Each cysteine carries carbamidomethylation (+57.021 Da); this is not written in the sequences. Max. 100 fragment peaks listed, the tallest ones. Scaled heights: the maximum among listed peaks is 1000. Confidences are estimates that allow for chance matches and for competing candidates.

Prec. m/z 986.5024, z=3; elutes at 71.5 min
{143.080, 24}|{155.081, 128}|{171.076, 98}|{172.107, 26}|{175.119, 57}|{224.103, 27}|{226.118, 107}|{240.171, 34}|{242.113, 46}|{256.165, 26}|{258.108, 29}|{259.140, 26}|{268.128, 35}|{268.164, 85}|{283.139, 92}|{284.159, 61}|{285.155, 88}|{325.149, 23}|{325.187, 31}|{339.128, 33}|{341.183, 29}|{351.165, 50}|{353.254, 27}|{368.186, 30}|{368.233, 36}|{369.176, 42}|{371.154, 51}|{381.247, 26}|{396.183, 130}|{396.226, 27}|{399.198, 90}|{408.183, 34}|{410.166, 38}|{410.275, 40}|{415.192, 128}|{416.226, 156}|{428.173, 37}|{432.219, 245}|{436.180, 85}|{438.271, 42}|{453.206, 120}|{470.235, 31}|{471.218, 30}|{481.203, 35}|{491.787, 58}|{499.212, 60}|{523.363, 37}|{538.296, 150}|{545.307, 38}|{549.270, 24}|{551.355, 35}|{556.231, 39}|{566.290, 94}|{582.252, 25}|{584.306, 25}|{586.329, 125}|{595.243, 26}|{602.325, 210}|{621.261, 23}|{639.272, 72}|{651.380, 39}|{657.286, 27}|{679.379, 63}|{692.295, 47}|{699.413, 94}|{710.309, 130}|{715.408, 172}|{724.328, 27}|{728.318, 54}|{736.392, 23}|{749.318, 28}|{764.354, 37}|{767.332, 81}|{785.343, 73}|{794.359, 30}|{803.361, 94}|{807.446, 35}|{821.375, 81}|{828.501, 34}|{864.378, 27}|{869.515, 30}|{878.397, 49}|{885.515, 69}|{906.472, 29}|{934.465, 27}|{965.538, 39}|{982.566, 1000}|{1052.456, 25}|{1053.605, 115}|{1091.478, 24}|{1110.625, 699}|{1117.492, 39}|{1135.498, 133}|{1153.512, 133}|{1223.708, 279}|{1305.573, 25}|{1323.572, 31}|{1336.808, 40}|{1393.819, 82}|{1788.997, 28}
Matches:
- GPSGEAGTAGPP(+15.99)GTP(+15.99)GP(+15.99)QGLLGAPGILGLP(+15.99)GSR (confidence 70%)
Fragment assignments: 143.080 = P(+15.99)G-CO internal; 155.081 = b2; 171.076 = P(+15.99)G internal; 175.119 = y1; 224.103 = b3-H2O; 226.118 = AGP internal; 242.113 = b3; 258.108 = GEA internal; 268.128 = GPP(+15.99) internal; 268.164 = PGI internal; 283.139 = GAPG internal; 284.159 = GLP(+15.99) internal; 325.149 = GPP(+15.99)G internal; 341.183 = GLP(+15.99)G internal; 369.176 = PP(+15.99)GT internal; 371.154 = PSGE internal; 381.247 = PGIL internal; 410.166 = b5-H2O; 415.192 = y4-NH3; 428.173 = b5; 432.219 = y4; 438.271 = PGILG internal; 471.218 = a6; 481.203 = b6-H2O; 491.787 = y10++; 499.212 = b6; 545.307 = y5; 551.355 = PGILGL internal; 556.231 = b7; 602.325 = y6; 639.272 = b8-H2O; 657.286 = b8; 710.309 = b9-H2O; 715.408 = y7; 728.318 = b9; 767.332 = b10-H2O; 785.343 = b10; 828.501 = y8; 864.378 = b11-H2O; 885.515 = y9; 965.538 = y10-NH3; 982.566 = y10; 1052.456 = b13; 1053.605 = y11; 1110.625 = y12; 1135.498 = b14-H2O; 1153.512 = b14; 1223.708 = y13; 1305.573 = b16-H2O; 1323.572 = b16; 1393.819 = y15

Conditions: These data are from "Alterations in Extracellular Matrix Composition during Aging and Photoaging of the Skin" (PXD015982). The sample was obtained from Homo sapiens. Sample conditions: material: skin, forearm (sun-exposed); extract: insoluble ECM fraction (CNBr digest). Digestion was done with trypsin. Measurements were performed with LTQ Orbitrap Velos as the instrument.